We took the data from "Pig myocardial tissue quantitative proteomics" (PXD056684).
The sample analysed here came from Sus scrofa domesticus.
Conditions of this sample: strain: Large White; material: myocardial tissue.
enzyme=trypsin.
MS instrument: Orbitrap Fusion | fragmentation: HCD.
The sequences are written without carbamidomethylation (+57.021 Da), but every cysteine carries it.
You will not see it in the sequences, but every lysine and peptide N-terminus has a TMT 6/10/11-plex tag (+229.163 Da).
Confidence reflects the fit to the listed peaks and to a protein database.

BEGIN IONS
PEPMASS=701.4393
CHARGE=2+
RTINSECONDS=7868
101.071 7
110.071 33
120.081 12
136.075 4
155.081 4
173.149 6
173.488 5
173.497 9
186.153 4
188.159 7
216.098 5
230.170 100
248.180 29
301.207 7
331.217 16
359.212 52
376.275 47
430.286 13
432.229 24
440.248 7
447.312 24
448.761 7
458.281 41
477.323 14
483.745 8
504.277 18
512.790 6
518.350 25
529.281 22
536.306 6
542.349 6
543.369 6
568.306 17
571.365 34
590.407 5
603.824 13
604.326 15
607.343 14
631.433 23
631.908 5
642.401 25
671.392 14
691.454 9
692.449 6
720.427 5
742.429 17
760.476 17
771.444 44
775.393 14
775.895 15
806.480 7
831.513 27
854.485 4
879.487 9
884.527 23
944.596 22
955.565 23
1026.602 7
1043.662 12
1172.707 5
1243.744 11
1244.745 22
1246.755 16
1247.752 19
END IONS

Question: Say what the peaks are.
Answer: y1 (376.275), y2 (447.312), y3 (518.350), y4 (631.433), y5 (760.476), y6 (831.513), y7 (944.596), y8 (1043.662), b1 (359.212), b2 (458.281), b3 (571.365), b4 (642.401), b5 (771.444), b6 (884.527), b7 (955.565), b8 (1026.602), a1 (331.217), a2 (430.286), a3 (543.369), tag ion (230.170)

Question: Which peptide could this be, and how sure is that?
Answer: EVLAELAAK (99%)

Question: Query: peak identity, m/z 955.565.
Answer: m/z 955.565, ion b7, the first 7 residues (EVLAELA), charge 1+.

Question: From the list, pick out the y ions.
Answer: y1, y2, y3, y4, y5, y6, y7 and y8.